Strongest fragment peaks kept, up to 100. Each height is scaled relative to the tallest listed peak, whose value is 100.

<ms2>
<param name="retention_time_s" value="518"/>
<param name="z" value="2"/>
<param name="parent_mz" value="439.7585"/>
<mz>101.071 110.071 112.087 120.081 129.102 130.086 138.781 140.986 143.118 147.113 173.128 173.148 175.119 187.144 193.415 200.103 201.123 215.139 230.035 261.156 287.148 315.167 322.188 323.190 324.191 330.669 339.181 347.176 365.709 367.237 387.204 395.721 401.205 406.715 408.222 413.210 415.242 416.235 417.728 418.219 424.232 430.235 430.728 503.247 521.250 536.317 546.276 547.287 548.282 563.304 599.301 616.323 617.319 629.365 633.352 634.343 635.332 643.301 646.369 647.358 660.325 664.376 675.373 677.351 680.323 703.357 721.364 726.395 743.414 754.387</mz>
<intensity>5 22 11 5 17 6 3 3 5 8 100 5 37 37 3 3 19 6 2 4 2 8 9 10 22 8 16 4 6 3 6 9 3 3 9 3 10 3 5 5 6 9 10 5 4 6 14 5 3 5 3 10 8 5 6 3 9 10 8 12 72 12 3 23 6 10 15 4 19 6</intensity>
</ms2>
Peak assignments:
147.113: y1
261.156: y2
408.222: y3
536.317: y4
664.376: y5
215.139: b2
129.102: y1-H2O
130.086: y1-NH3
647.358: y5-NH3
187.144: a2
101.071: Imm-Q
120.081: Imm-F
Candidate: TLQKFNK
Probability: 90%
Lower-ranked matches: none
Mods: none; Precursor error: +0.3 ppm; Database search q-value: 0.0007; Protein match: Peptidoglycan-binding LysM (Amuc_0657, B2UPV9); Protein positions: 240-246; Organism: Akkermansia muciniphila; Measured neutral mass: 877.502 Da
Probably co-isolated: SINMTRR (2+), giving y1 175.119, b2 201.123, b3 315.167, y4 563.304, y5 677.351, b6 703.357

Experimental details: The sample derives from Akkermansia muciniphila ATCC BAA-835. Conditions of this sample: strain: MucT (ATCC BAA-835); material: cells; medium: basal medium; treatment: vehicle control; time: 21 h. Protein cleavage by trypsin. Fragmentation was carried out by HCD, with Orbitrap Exploris 480 as the instrument.